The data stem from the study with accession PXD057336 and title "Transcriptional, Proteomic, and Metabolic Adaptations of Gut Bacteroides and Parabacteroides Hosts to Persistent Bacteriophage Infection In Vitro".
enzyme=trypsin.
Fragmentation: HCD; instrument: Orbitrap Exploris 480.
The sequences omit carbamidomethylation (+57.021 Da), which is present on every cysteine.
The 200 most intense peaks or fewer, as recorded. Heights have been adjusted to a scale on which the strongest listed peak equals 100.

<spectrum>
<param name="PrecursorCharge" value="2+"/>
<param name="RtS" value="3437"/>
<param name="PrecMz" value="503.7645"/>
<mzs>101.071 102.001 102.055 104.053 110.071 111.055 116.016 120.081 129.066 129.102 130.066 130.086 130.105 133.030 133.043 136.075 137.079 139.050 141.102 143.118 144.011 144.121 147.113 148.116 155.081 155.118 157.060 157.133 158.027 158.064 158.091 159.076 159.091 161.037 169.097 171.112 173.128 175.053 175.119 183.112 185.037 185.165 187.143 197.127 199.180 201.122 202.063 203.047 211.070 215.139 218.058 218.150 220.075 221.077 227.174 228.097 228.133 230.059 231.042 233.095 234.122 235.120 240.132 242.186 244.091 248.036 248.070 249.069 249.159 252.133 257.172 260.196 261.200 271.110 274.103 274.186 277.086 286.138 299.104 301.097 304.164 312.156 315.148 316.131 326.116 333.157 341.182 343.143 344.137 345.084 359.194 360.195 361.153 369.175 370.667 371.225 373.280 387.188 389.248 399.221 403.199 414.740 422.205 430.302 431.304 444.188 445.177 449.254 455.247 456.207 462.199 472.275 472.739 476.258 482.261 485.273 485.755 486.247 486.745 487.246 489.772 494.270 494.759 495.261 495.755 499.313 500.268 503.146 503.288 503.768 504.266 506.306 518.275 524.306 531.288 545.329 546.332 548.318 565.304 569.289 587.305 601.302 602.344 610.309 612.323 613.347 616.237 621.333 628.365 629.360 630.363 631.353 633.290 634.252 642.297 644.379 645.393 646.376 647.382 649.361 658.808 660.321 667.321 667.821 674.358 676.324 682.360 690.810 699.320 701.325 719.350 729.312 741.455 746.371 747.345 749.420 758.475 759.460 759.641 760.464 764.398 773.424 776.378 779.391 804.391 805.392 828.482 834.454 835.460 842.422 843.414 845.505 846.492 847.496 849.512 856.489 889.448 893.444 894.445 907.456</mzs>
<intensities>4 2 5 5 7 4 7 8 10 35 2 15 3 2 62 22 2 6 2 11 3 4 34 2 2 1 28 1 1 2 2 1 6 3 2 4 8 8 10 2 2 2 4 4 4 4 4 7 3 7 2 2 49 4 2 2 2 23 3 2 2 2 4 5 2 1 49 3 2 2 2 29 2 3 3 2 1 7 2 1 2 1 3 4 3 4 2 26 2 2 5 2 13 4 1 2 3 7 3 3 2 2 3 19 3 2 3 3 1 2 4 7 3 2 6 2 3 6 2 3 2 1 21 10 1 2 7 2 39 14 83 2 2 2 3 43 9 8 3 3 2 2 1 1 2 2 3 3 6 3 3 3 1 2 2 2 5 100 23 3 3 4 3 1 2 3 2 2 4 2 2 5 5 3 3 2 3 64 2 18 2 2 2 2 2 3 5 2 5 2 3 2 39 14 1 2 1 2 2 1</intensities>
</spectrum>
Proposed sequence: CSITN(+0.98)GILK
Reliability: 99%
Modifications: deamidation on N5
Chemical formula: C42H75N11O15S
Calculated monoisotopic mass: 1005.5165 Da
Error: -2.0 ppm
Matched intensity: 59%
Bond coverage: 8 of 8
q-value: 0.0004
Observed mass: 1005.514 Da
Explained peaks:
- 147.11: y1
- 260.20: y2
- 373.28: y3
- 430.30: y4
- 545.33: y5
- 646.38: y6
- 759.46: y7
- 846.49: y8
- 248.07: b2
- 361.15: b3
- 462.20: b4
- 634.25: b6
- 129.10: y1-H2O
- 130.09: y1-NH3
- 242.19: y2-H2O
- 628.37: y6-H2O
- 741.46: y7-H2O
- 371.23: y7-H2O++
- 828.48: y8-H2O
- 414.74: y8-H2O++
- 230.06: b2-H2O
- 343.14: b3-H2O
- 444.19: b4-H2O
- 616.24: b6-H2O
- 133.04: a1
- 220.08: a2
- 333.16: a3
- 494.76: p-H2O++
- 503.77: p++
- 143.12: int GI-CO
- 171.11: int GI
- 173.13: int SI-CO
- 183.11: int SI-H2O
- 187.14: int IT-CO
- 197.13: int IT-H2O
- 199.18: int IL-CO
- 201.12: int SI
- 215.14: int IT
- 227.17: int IL
- 274.10: int TN(+0.98)G
- 286.14: int N(+0.98)GI
- 387.19: int ITN(+0.98)G
- 399.22: int N(+0.98)GIL
- 130.11: y1-H2O isotope
- 148.12: y1 isotope
- 221.08: a2 isotope
- 261.20: y2 isotope
- 431.30: y4 isotope
- 495.26: p-H2O++ isotope
- 546.33: y5 isotope
- 647.38: y6 isotope
- 760.46: y7 isotope
- 847.50: y8 isotope